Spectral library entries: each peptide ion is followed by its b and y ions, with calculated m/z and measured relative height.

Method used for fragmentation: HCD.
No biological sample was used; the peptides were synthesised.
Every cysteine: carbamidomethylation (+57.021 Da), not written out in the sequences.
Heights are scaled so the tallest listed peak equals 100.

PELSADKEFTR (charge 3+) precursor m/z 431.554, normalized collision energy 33
175.119	49	y1
227.103	73	b2
276.167	21	y2
340.187	16	b3
340.690	14	y5++
371.193	3	b7++
398.203	10	y6++
423.235	75	y3
427.219	10	b4
433.722	16	y7++
477.238	50	y8++
498.256	3	b5
533.780	33	y9++
552.278	100	y4
598.301	21	y10++
613.283	10	b6
680.373	29	y5
795.400	24	y6
866.437	15	y7
953.469	30	y8

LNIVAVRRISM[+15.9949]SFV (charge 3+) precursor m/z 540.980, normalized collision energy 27
118.086	7	y1
228.134	38	b2
341.218	4	b3
555.808	3	y9++
591.327	34	y10++
640.861	55	y11++
678.893	5	b12++
697.403	100	y12++
752.427	10	b13++
754.424	80	y13++

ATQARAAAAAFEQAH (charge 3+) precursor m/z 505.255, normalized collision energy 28
156.077	40	y1
173.092	23	b2
227.114	20	y2
242.611	1	y4++
264.648	2	b5++
300.167	5	b6++
316.145	41	y5++
335.685	17	b7++
351.664	12	y6++
355.172	17	y3
371.204	36	b8++
387.182	4	y7++
406.722	32	b9++
442.241	9	b10++
484.215	52	y4
515.775	1	b11++
528.289	5	b5
571.789	6	y11++
599.326	11	b6
607.307	40	y12++
631.283	90	y5
670.363	24	b7
671.337	100	y13++
702.321	53	y6
721.860	13	y14++
741.400	50	b8
773.358	20	y7
812.437	51	b9
844.395	9	y8
883.474	36	b10
1030.543	2	b11
1159.585	1	b12

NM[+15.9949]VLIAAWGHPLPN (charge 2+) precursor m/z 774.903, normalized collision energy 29
230.114	42	y2
262.086	100	b2
361.154	95	b3
440.250	6	y4
474.238	48	b4
577.309	7	y5
587.322	8	b5
634.331	14	y6
820.410	15	y7
891.447	33	y8
962.484	55	y9
1075.568	45	y10
1188.652	38	y11
1287.721	18	y12
1319.693	6	b12

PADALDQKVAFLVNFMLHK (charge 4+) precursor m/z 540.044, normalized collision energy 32
147.113	8	y1
169.097	16	b2
264.652	2	y4++
284.124	26	b3
284.172	42	y2
338.186	11	y5++
355.161	37	b4
395.207	19	y6++
397.256	24	y3
420.217	3	b8++
440.250	11	y11+++
444.742	12	y7++
468.245	36	b5
469.751	7	b9++
501.284	5	y8++
505.269	26	b10++
528.296	38	y4
574.818	4	y9++
578.803	31	b11++
583.272	37	b6
610.336	8	y10++
635.346	18	b12++
659.871	5	y11++
675.365	54	y5
684.880	5	b13++
711.331	19	b7
723.918	4	y12++
741.901	3	b14++
789.408	100	y6
839.426	8	b8
845.461	3	y14++
888.476	25	y7
938.494	8	b9
1001.560	6	y8
1009.531	8	b10
1148.629	3	y9
1156.600	9	b11
1269.684	3	b12

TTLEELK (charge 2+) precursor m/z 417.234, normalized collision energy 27
147.113	12	y1
203.103	35	b2
260.197	21	y2
316.187	3	b3
366.711	5	y6++
389.239	7	y3
518.282	29	y4
631.366	100	y5
732.414	28	y6

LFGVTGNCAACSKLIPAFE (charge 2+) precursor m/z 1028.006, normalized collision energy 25
261.160	5	b2
295.129	24	y2
318.181	8	b3
366.166	4	y3
417.250	3	b4
463.219	100	y4
518.297	8	b5
576.303	6	y5
740.358	6	b14++
796.900	3	b15++
817.482	1	y7
849.392	2	b8
897.929	3	y17++
920.429	2	b9
954.479	2	b18++
991.467	2	b10
1064.544	3	y9
1135.582	3	y10
1151.497	2	b11
1206.619	2	y11
1238.529	1	b12
1366.624	4	b13
1366.649	4	y12
1479.708	9	b14
1480.692	9	y13
1537.714	4	y14
1592.792	39	b15
1638.761	5	y15

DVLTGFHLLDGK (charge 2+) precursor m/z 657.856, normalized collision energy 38
147.113	28	y1
204.134	69	y2
215.103	100	b2
319.161	25	y3
328.187	13	b3
341.698	7	y6++
429.234	7	b4
432.245	26	y4
443.743	5	y8++
486.256	5	b5
494.267	16	y9++
545.329	24	y5
550.809	6	y10++
556.293	48	b10++
633.324	3	b6
682.388	28	y6
770.383	12	b7
829.457	10	y7
883.467	5	b8
886.478	30	y8
987.526	37	y9
1100.610	11	y10

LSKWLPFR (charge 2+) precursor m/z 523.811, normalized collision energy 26
175.119	5	y1
201.123	7	b2
322.187	1	y2
329.218	13	b3
419.240	47	y3
423.753	61	y6++
467.269	40	y7++
515.298	36	b4
532.324	51	y4
628.382	12	b5
718.404	100	y5
846.498	13	y6
872.503	1	b7
933.531	7	y7

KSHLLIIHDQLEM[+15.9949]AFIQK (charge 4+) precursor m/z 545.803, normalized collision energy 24
147.113	23	y1
177.100	6	b3++
194.631	3	y3++
233.642	3	b4++
268.166	11	y4++
275.171	15	y2
290.184	18	b5++
303.684	7	y5++
346.726	5	b6++
353.193	8	b3
377.202	37	y6++
388.255	50	y3
395.896	33	b10+++
403.268	4	b7++
433.591	10	b11+++
441.723	10	y7++
466.277	7	b4
471.798	5	b8++
476.605	48	b12+++
525.617	74	b13+++
529.311	12	b9++
535.324	64	y4
549.296	10	b14+++
579.361	6	b5
593.341	59	b10++
598.319	5	b15+++
606.361	86	y5
636.013	3	b16+++
649.883	83	b11++
684.703	7	y17+++
688.337	10	y11++
692.445	3	b6
714.404	100	b12++
744.879	6	y12++
753.396	57	y6
787.922	31	b13++
801.421	22	y13++
805.529	3	b7
823.440	46	b14++
857.963	8	y14++
882.439	12	y7
896.974	18	b15++
953.516	5	b16++
995.523	5	y8

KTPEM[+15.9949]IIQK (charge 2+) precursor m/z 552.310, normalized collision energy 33
147.113	16	y1
230.150	23	b2
275.171	13	y2
302.144	3	b5++
388.255	13	y3
415.228	1	b7++
437.739	56	y7++
479.257	3	b8++
488.263	4	y8++
501.340	7	y4
603.281	5	b5
648.375	12	y5
716.365	8	b6
777.417	11	y6
829.449	8	b7
874.470	100	y7
957.507	5	b8
975.518	16	y8

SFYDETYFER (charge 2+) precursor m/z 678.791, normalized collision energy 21
175.119	6	y1
235.108	72	b2
304.162	7	y2
398.171	15	b3
422.695	1	y6++
451.230	17	y3
513.198	10	b4
561.741	58	y8++
614.293	21	y4
635.275	9	y9++
642.241	7	b5
715.341	31	y5
743.288	5	b6
844.384	25	y6
906.352	2	b7
959.411	59	y7
1053.420	1	b8
1122.474	100	y8
1182.463	1	b9